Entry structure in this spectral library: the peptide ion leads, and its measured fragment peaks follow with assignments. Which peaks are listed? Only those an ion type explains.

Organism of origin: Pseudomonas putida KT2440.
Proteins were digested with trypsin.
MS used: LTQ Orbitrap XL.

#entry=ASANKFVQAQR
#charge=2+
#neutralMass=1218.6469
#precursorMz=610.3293
m/z	rel. int.	Ion
131.08	3	a2
159.08	14	b2
175.12	27	y1
212.10	24	b3-H2O
243.14	7	internal NK
374.22	8	y3
438.75	8	y7++
495.78	13	y8++
502.27	32	y4
574.81	10	y10++
601.34	86	y5
601.82	46	prec-NH3++
619.32	3	b6
748.41	100	y6
876.50	12	y7
990.55	3	y8
Estimated confidence: 99%

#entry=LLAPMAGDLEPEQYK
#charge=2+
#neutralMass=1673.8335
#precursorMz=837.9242
m/z	rel. int.	Ion
199.18	53	a2
201.11	35	internal PM-CO
227.17	86	b2
229.10	37	internal PM
298.21	4	b3
300.14	27	internal APM
310.17	9	y2
472.18	11	internal PMAGD
664.33	86	y5
689.32	100	y12++
724.84	10	y13++
793.37	4	y6
906.46	17	y7
1078.51	49	y9
1149.54	63	y10
1280.59	16	y11
1377.64	48	y12
1448.68	4	y13
Estimated confidence: 99%

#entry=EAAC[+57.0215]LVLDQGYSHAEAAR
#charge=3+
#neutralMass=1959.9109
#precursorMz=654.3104
m/z	rel. int.	Ion
175.12	66	y1
185.16	77	internal LV-CO
213.16	30	internal LV
414.14	13	b4-H2O
517.27	15	y5
536.25	14	y10-H2O++
536.75	30	y10-NH3++
545.25	15	y10++
602.77	57	y11++
659.31	84	y12++
708.85	100	y13++
741.36	31	y7
765.38	27	y14++
961.45	33	y9
Estimated confidence: 99%